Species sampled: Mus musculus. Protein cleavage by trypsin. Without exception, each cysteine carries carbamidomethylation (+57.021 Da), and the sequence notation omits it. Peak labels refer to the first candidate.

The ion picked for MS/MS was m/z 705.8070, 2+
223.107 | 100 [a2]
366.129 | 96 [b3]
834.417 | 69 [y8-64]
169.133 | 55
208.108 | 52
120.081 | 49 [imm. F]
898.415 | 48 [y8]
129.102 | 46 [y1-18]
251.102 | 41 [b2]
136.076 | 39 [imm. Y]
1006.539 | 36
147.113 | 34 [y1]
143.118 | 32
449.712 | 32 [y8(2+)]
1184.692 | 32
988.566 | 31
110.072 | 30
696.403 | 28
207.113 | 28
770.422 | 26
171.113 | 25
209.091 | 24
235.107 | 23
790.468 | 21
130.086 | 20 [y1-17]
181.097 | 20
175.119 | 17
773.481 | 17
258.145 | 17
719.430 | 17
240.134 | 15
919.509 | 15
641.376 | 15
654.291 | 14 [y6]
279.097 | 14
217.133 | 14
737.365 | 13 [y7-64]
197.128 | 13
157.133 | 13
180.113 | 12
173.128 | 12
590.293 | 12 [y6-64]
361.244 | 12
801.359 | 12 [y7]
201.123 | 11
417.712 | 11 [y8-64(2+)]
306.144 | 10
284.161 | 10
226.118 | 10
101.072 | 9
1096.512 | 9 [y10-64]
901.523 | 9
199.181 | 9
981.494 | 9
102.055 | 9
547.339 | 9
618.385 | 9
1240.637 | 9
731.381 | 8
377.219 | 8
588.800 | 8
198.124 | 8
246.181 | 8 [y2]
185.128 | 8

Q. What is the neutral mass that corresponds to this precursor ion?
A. With 1.00728 as the proton mass, (m/z − 1.00728) × 2 = 1409.599 Da.

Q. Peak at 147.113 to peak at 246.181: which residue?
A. Observed difference: 99.068. Matching residue: valine (V). Residue mass: 99.068.

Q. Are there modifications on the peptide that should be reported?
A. Yes, as follows: oxidation on M8 and oxidation on M10.

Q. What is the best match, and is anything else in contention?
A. SYDFPFGM[Oxidation]GM[Oxidation]VK
Conf.: 99%
Apparently also in the isolation window: QPPVSQGLLETLK (2+, m/z 705.40): b2 226.118, y3 361.244, y7 773.481, y9 988.566, y11 1184.692